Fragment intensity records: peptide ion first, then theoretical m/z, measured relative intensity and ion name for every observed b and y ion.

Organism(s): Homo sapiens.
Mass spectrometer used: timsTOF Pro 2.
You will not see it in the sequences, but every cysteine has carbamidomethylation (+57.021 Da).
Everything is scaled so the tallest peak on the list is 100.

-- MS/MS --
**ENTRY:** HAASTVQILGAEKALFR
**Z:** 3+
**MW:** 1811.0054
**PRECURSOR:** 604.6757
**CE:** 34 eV
(280.140, 39) b3;(367.172, 35) b4;(435.271, 38) y3;(446.256, 72) y8(2+);(468.220, 52) b5;
(502.798, 33) y9(2+);(506.309, 74) y4;(559.340, 68) y10(2+);(567.289, 75) b6;(634.404, 65) y5;
(695.347, 84) b7;(763.446, 67) y6;(802.462, 32) y15(2+);(808.431, 61) b8;(834.483, 29) y7;
(891.505, 49) y8;(1004.589, 52) y9;(1117.673, 100) y10;(1245.731, 58) y11;(1344.800, 77) y12

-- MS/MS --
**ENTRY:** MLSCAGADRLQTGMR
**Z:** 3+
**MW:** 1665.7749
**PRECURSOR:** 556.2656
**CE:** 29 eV
(245.132, 15) b2;(332.164, 12) b3;(363.181, 13) y3;(431.240, 23) y7(2+);(464.229, 22) y4;
(481.713, 6) b9(2+);(488.753, 12) y8(2+);(524.272, 30) y9(2+);(552.783, 47) y10(2+);(563.232, 5) b5;
(588.301, 54) y11(2+);(592.287, 25) y5;(668.316, 39) y12(2+);(705.371, 6) y6;(711.832, 100) y13(2+);
(768.375, 59) y14(2+);(1361.630, 16) b13

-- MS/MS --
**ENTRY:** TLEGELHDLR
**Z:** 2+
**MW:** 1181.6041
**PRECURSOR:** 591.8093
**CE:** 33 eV
(288.203, 100) y2;(344.182, 48) b3;(401.203, 13) b4;(403.230, 85) y3;(530.246, 16) b5;
(540.289, 87) y4;(653.373, 48) y5;(780.389, 26) b7;(782.416, 10) y6;(839.437, 69) y7;
(895.416, 27) b8;(968.480, 88) y8;(1081.564, 25) y9

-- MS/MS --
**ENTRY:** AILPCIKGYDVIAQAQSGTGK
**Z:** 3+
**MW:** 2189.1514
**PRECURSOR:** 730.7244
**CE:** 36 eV
(204.134, 84) y2;(298.213, 81) b3;(305.182, 48) y3;(362.203, 84) y4;(388.698, 71) y8(2+);
(395.265, 13) b4;(424.217, 52) y9(2+);(449.235, 86) y5;(480.759, 34) y10(2+);(530.293, 69) y11(2+);
(566.297, 58) b10(2+);(577.294, 61) y6;(615.831, 53) b11(2+);(648.331, 83) y7;(668.380, 47) b6;
(776.390, 99) y8;(847.427, 100) y9;(853.496, 30) b8;(898.454, 45) y17(2+);(946.980, 86) y18(2+);
(960.511, 65) y10;(994.020, 34) b19(2+);(1003.522, 92) y19(2+);(1059.579, 13) y11;(1131.587, 29) b10;
(1174.606, 56) y12;(1230.655, 48) b11;(1394.691, 49) y14;(1522.786, 13) y15

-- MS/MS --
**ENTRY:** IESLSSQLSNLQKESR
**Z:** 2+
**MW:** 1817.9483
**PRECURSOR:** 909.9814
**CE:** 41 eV
(262.151, 75) y2;(330.166, 80) b3;(391.194, 29) y3;(443.250, 100) b4;(519.289, 38) y4;
(530.282, 33) b5;(647.347, 72) y5;(745.373, 43) b7;(760.431, 16) y6;(874.474, 32) y7;
(961.506, 34) y8;(1074.590, 64) y9;(1172.616, 51) b11;(1289.681, 30) y11;(1376.713, 46) y12;
(1557.812, 14) b14;(1576.829, 13) y14

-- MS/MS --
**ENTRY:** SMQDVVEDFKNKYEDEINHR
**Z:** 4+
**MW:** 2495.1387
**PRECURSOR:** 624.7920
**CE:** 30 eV
(426.221, 56) y3;(539.305, 62) y4;(668.347, 24) y5;(783.374, 96) y6;(912.417, 53) y7;
(968.463, 100) y15(2+);(1075.480, 24) y8

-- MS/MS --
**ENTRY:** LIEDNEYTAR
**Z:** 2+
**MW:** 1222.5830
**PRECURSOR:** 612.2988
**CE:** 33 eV
(246.156, 60) y2;(347.204, 7) y3;(510.267, 48) y4;(639.310, 7) y5;(753.353, 37) y6;
(868.380, 36) y7;(997.422, 100) y8;(1110.506, 7) y9

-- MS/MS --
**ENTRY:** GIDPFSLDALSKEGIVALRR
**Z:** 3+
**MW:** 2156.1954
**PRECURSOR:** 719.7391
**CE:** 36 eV
(286.140, 29) b3;(392.761, 29) y7(2+);(457.283, 17) y8(2+);(515.341, 13) y4;(521.330, 24) y9(2+);
(614.410, 13) y5;(617.293, 25) b6;(621.388, 6) y11(2+);(656.907, 53) y12(2+);(714.420, 6) y13(2+);
(730.377, 15) b7;(770.962, 15) y14(2+);(784.515, 16) y7;(814.478, 37) y15(2+);(888.012, 37) y16(2+);
(936.539, 100) y17(2+);(994.052, 34) y18(2+)

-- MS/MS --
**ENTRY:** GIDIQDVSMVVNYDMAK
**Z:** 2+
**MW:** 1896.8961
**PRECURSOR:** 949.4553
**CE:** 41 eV
(218.150, 25) y2;(286.140, 100) b3;(349.190, 33) y3;(399.224, 35) b4;(464.217, 17) y4;
(527.282, 34) b5;(627.281, 59) y5;(642.309, 35) b6;(741.324, 34) y6;(741.378, 21) b7;
(828.410, 11) b8;(840.392, 39) y7;(939.460, 20) y8;(959.450, 10) b9;(1058.519, 12) b10;
(1070.501, 16) y9;(1157.533, 34) y10;(1157.587, 5) b11;(1256.601, 18) y11;(1371.628, 24) y12;
(1499.687, 11) y13;(1549.720, 20) b14;(1612.771, 5) y14;(1680.761, 12) b15

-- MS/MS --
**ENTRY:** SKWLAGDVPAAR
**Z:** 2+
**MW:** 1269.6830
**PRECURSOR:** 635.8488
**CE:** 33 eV
(402.214, 80) b3;(414.246, 38) y4;(513.314, 57) y5;(515.298, 43) b4;(586.335, 15) b5;
(628.341, 5) y6;(685.363, 46) y7;(756.400, 100) y8;(758.383, 6) b7;(857.452, 22) b8;
(869.484, 41) y9;(1025.542, 5) b10;(1055.563, 30) y10;(1096.579, 23) b11